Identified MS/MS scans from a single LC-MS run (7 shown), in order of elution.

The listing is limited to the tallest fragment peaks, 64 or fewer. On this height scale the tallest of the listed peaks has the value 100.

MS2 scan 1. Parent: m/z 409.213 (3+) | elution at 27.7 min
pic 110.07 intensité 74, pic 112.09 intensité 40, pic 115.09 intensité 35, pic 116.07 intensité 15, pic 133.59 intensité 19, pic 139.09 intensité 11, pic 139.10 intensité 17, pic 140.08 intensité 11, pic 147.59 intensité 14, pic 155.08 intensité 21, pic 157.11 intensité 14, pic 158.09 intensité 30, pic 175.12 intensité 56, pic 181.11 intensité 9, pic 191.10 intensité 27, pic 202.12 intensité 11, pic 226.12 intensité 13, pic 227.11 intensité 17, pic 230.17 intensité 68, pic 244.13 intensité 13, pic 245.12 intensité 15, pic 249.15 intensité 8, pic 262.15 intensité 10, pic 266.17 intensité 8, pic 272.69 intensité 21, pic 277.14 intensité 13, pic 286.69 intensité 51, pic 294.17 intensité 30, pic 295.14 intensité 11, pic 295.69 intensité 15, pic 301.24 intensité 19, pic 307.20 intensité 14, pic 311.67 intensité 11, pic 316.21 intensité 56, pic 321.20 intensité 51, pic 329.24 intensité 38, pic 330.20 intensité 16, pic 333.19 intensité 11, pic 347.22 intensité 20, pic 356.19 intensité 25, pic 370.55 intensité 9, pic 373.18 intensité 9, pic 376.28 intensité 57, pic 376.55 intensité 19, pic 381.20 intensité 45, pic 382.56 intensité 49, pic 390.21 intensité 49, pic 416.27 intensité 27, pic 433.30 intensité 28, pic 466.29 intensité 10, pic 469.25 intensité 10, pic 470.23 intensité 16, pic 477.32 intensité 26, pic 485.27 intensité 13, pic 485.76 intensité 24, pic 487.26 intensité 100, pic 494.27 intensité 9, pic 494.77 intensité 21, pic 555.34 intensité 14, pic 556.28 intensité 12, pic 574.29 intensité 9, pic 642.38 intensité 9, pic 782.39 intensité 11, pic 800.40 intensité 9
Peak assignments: 175.12 y_1 | 262.15 y_2 | 333.19 y_3 | 390.21 y_4 | 487.26 y_5 | 244.13 y_5^2 | 329.24 b_1 | 416.27 b_2 | 286.69 b_3^2 | 157.11 y_1-H2O | 158.09 y_1-NH3 | 245.12 y_2-NH3 | 373.18 y_4-NH3 | 469.25 y_5-H2O | 470.23 y_5-NH3 | 556.28 y_6-H3PO4 | 555.34 b_3-NH3 | 321.20 b_4-H3PO4^2 | 301.24 a_1 | 376.55 parent-H3PO4^3 | 226.12 PGA internal | 112.09 R-NH3 immonium | 230.17 intact tag
Putative IDs:
* (+229.16)-VSRS(+79.97)PGASR (prob. 99%)
Intensity explained: 44%

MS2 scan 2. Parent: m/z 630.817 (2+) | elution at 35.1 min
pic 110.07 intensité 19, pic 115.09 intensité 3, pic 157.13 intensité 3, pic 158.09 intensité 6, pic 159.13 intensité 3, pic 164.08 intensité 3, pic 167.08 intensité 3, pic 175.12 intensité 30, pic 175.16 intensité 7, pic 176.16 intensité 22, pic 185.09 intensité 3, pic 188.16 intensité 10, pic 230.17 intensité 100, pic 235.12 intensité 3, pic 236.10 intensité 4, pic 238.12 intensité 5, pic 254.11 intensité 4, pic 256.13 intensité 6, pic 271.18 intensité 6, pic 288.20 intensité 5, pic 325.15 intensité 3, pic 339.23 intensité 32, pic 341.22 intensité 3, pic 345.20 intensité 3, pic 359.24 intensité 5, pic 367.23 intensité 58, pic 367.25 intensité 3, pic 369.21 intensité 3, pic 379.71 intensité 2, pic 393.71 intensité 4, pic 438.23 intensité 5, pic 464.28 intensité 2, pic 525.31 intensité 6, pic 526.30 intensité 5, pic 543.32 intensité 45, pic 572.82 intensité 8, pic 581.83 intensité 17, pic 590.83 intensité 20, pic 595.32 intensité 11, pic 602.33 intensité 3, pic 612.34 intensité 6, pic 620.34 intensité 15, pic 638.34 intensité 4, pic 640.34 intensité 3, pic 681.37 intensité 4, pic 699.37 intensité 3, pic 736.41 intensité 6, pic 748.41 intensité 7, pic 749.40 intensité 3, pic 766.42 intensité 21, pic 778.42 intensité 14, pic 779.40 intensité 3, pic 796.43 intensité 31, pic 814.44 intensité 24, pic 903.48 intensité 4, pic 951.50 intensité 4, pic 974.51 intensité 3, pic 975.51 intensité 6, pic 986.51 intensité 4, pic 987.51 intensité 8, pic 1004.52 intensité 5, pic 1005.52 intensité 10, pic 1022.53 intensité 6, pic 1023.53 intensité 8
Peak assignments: 175.12 y_1 | 288.20 y_2 | 359.24 y_3 | 543.32 y_5 | 367.23 b_1 | 464.28 b_2 | 158.09 y_1-NH3 | 271.18 y_2-NH3 | 525.31 y_5-H2O | 526.30 y_5-NH3 | 612.34 y_6-H3PO4 | 699.37 y_7-H3PO4 | 796.43 y_8-H3PO4 | 620.34 b_4-H3PO4 | 438.23 b_7-H3PO4^2 | 339.23 a_1 | 581.83 parent-H3PO4^2 | 167.08 PS-H2O internal | 185.09 PS internal | 238.12 PSA-H2O internal | 256.13 PSA internal | 369.21 PSAL internal | 110.07 H immonium | 230.17 intact tag
Putative IDs:
* (+229.16)-HPSS(+79.97)PSALR (prob. 95%)
Intensity explained: 61%

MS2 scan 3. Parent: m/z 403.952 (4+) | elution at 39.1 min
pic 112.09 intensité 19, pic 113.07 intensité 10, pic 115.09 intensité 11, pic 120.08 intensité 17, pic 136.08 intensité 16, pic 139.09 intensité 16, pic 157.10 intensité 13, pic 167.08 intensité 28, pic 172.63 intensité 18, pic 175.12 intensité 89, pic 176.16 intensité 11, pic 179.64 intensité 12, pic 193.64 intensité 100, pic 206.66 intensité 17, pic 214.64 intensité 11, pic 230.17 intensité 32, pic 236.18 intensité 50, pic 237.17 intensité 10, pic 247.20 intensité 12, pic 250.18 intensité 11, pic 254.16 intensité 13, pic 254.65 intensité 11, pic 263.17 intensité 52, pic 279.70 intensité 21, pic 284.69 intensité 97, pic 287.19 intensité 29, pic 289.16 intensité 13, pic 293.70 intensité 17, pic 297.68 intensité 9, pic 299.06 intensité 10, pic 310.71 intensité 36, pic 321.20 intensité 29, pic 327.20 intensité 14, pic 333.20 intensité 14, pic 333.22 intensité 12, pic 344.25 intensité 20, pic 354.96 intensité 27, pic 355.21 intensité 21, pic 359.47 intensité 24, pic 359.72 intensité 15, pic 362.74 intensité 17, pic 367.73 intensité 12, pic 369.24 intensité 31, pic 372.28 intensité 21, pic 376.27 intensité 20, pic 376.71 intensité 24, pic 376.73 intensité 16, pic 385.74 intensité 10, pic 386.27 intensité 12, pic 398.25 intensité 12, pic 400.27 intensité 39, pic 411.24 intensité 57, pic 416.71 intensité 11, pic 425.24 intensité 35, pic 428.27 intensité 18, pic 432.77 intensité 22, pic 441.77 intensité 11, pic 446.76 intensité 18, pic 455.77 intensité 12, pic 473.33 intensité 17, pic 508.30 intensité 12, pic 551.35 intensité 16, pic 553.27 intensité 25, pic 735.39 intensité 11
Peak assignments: 175.12 y_1 | 428.27 y_3 | 214.64 y_3^2 | 263.17 y_4^2 | 386.27 b_1 | 193.64 b_1^2 | 250.18 b_2^2 | 411.24 y_3-NH3 | 508.30 y_4-NH3 | 254.65 y_4-NH3^2 | 297.68 y_5-H3PO4^2 | 333.20 y_6-H3PO4^2 | 376.71 y_7-H3PO4^2 | 425.24 y_8-H3PO4^2 | 284.69 b_3-H3PO4^2 | 333.22 b_4-H3PO4^2 | 376.73 b_5-H3PO4^2 | 416.71 b_5-H2O^2 | 254.16 PR internal | 112.09 R-NH3 immonium | 230.17 intact tag
Putative IDs:
* (+229.16)-RLS(+79.97)PSAS(+79.97)PPRR (prob. 98%)
Intensity explained: 45%

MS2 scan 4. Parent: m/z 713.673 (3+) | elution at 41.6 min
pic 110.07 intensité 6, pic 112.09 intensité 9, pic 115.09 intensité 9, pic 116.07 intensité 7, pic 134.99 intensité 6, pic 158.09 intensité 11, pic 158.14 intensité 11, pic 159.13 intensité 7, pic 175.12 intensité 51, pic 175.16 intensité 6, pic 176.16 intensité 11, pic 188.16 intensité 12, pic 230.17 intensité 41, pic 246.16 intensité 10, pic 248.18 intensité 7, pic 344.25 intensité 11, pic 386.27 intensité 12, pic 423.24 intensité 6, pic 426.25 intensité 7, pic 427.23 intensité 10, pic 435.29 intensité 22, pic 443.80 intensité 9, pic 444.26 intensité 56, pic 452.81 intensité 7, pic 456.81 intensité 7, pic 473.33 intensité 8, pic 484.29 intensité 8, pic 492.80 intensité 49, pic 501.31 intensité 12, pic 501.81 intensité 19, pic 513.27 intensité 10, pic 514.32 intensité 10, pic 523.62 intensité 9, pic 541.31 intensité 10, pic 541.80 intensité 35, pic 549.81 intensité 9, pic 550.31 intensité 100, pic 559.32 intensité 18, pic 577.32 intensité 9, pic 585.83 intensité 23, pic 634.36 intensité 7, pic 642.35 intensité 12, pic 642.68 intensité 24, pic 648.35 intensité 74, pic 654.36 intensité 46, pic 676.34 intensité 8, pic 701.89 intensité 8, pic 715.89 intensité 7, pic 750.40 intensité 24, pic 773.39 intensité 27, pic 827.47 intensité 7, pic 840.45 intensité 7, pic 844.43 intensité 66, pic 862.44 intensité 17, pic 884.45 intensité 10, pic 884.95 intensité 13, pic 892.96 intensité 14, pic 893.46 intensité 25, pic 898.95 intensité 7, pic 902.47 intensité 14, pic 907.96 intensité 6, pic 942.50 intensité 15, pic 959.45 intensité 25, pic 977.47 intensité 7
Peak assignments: 175.12 y_1 | 246.16 y_2 | 444.26 y_4 | 386.27 b_1 | 158.09 y_1-NH3 | 426.25 y_4-H2O | 427.23 y_4-NH3 | 513.27 y_5-H3PO4 | 676.34 y_6-H3PO4 | 773.39 y_7-H3PO4 | 844.43 y_8-H3PO4 | 959.45 y_9-H3PO4 | 435.29 b_4-H3PO4^2 | 492.80 b_5-H3PO4^2 | 550.31 b_6-H3PO4^2 | 585.83 b_7-H3PO4^2 | 634.36 b_8-H3PO4^2 | 715.89 b_9-H3PO4^2 | 112.09 R-NH3 immonium | 230.17 intact tag
Putative IDs:
* (+229.16)-RK(+229.16)GS(+79.97)DDAPYS(+79.97)PTAR (prob. 99%)
Intensity explained: 48%

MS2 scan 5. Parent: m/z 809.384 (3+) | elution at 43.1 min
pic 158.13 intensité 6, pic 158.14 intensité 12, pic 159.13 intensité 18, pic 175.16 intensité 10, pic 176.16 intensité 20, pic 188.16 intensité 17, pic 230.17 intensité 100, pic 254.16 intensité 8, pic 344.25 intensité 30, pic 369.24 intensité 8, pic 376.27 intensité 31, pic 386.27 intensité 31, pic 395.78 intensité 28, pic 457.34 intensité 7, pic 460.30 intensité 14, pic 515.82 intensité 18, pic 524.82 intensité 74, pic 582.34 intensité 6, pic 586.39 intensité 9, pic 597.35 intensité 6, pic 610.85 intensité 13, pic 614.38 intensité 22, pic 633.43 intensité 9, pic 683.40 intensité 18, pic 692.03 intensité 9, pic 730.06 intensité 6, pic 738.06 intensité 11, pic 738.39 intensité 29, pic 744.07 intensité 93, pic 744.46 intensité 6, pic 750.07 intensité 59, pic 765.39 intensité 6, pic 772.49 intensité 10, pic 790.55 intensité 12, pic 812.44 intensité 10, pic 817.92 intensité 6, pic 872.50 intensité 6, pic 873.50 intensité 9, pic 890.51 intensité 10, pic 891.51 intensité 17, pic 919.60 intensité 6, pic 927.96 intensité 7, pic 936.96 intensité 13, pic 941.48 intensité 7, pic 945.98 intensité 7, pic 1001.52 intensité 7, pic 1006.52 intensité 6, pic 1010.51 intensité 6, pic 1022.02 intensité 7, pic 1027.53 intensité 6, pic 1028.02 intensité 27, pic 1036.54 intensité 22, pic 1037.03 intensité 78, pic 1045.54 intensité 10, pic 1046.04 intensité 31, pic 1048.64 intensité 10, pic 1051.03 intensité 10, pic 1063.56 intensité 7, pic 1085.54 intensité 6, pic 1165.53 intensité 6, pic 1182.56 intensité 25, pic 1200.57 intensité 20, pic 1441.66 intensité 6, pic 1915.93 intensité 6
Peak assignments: 376.27 y_1 | 790.55 y_3 | 395.78 y_3^2 | 919.60 y_4 | 460.30 y_4^2 | 1048.64 y_5 | 524.82 y_5^2 | 582.34 y_6^2 | 610.85 y_7^2 | 386.27 b_1 | 614.38 b_3 | 515.82 y_5-H2O^2 | 597.35 b_3-NH3 | 683.40 b_4-H3PO4 | 812.44 b_5-H3PO4 | 941.48 b_6-H3PO4 | 457.34 a_2 | 586.39 a_3 | 230.17 intact tag
Putative IDs:
* (+229.16)-RVES(+79.97)EES(+79.97)GDEEGK(+229.16)K(+229.16) (prob. 99%)
Intensity explained: 37%

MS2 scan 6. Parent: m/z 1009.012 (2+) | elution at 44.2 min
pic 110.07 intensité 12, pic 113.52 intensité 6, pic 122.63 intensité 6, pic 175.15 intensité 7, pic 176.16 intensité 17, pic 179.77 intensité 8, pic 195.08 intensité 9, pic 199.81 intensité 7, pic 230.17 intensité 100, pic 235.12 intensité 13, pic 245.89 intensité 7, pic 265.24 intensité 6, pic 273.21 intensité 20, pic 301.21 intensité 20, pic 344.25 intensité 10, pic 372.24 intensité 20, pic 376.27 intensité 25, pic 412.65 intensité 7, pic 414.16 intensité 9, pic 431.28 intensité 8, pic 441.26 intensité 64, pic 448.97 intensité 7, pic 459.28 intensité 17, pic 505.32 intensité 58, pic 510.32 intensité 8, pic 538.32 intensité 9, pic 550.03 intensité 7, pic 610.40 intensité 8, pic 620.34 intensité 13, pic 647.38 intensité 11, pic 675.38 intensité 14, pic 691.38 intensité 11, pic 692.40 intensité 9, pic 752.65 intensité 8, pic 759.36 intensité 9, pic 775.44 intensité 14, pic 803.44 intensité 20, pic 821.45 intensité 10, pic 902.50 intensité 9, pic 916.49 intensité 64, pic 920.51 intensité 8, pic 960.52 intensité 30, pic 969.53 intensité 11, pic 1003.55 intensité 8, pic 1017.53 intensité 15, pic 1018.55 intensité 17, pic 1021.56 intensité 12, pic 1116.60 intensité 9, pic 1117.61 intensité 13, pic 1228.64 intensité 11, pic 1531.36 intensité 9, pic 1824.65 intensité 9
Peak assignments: 376.27 y_1 | 505.32 y_2 | 620.34 y_3 | 691.38 y_4 | 916.49 y_6 | 1017.53 y_7 | 1116.60 y_8 | 301.21 b_1 | 372.24 b_2 | 441.26 b_3-H3PO4 | 538.32 b_4-H3PO4 | 675.38 b_5-H3PO4 | 803.44 b_6-H3PO4 | 902.50 b_7-H3PO4 | 1003.55 b_8-H3PO4 | 1228.64 b_10-H3PO4 | 273.21 a_1 | 344.25 a_2 | 235.12 PH internal | 110.07 H immonium | 230.17 intact tag
Putative IDs:
* (+229.16)-AAS(+79.97)PHQVTPQADEK(+229.16) (prob. 98%)
Intensity explained: 63%

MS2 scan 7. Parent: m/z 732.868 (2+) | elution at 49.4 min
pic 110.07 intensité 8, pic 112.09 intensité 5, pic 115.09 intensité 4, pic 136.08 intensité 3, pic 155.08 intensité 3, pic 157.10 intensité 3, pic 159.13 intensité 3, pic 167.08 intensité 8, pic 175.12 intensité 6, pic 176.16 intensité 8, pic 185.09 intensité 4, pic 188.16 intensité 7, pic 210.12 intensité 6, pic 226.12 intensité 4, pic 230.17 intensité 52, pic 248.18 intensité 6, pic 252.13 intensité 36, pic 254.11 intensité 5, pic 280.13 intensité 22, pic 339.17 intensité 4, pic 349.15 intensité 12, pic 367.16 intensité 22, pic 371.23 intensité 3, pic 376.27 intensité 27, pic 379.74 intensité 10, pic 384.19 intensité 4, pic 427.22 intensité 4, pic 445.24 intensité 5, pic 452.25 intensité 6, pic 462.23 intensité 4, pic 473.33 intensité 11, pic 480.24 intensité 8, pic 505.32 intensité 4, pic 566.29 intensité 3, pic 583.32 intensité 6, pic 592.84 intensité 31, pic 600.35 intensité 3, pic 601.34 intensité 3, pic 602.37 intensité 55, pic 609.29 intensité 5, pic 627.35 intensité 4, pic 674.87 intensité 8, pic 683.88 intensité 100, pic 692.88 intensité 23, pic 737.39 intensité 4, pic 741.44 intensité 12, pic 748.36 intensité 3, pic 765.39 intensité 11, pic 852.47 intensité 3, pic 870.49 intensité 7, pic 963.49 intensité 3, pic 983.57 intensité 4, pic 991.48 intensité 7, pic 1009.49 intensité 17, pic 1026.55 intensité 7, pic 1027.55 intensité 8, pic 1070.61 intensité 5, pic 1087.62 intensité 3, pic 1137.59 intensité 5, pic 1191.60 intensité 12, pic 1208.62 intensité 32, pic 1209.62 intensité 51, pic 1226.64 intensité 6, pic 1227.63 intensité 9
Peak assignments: 376.27 y_1 | 505.32 y_2 | 602.37 y_3 | 1087.62 y_7 | 592.84 y_8^2 | 741.44 y_4-NH3 | 870.49 y_5-NH3 | 983.57 y_6-NH3 | 1070.61 y_7-NH3 | 627.35 y_9-H3PO4^2 | 280.13 b_3-H3PO4 | 367.16 b_4-H3PO4 | 480.24 b_5-H3PO4 | 609.29 b_6-H3PO4 | 765.39 b_7-H3PO4 | 991.48 b_9-H3PO4 | 683.88 parent-H3PO4^2 | 157.10 PS-CO internal | 167.08 PS-H2O internal | 185.09 PS internal | 427.22 PSLE internal | 583.32 PSLER internal | 112.09 R-NH3 immonium | 230.17 intact tag
Putative IDs:
* (+42.01)-AS(+79.97)PSLERPEK(+229.16) (prob. 99%)
Intensity explained: 53%

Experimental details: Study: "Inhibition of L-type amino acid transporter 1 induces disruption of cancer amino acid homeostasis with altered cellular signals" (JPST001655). Organism(s): Homo sapiens. Experimental condition: material: biliary tract cancer cells; strain: KKU-055; time: 30 min; extract: Fe(III)-IMAC phosphopeptide enrichment. Digestion enzyme: trypsin. The peptides were measured on Q Exactive.